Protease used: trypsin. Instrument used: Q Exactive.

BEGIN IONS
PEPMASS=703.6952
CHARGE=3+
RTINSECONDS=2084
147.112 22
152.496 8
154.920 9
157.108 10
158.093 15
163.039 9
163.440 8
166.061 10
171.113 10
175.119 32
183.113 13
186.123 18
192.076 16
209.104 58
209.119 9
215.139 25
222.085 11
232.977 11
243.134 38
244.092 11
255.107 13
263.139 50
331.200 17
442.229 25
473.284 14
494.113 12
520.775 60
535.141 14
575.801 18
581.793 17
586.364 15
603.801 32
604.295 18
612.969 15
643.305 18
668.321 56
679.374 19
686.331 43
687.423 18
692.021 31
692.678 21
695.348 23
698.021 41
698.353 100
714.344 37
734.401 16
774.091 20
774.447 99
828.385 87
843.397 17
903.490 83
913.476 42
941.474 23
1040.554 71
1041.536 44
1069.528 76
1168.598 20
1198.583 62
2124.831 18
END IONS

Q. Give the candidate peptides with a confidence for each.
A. RDLEEANIQHESTLANLR [99%]

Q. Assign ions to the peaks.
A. 157.108 (y1-H2O) | 158.093 (y1-NH3) | 175.119 (y1) | 215.139 (internal-TL) | 243.134 (internal-LE) | 255.107 (b2-NH3) | 473.284 (y4) | 520.775 (y9++) | 575.801 (y10-H2O++) | 586.364 (y5) | 603.801 (b10++) | 643.305 (b5) | 668.321 (b11++) | 687.423 (y6) | 698.021 (precursor-NH3+++) | 698.353 (precursor-NH3+++ 13C) | 714.344 (b6) | 774.447 (y7) | 828.385 (b7) | 903.490 (y8) | 913.476 (a8) | 941.474 (b8) | 1040.554 (y9) | 1041.536 (a9) | 1069.528 (b9) | 1168.598 (y10)

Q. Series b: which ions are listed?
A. b5, b6, b7, b8, b9, b10 and b11.

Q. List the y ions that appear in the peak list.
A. y1, y4, y5, y6, y7, y8, y9 and y10.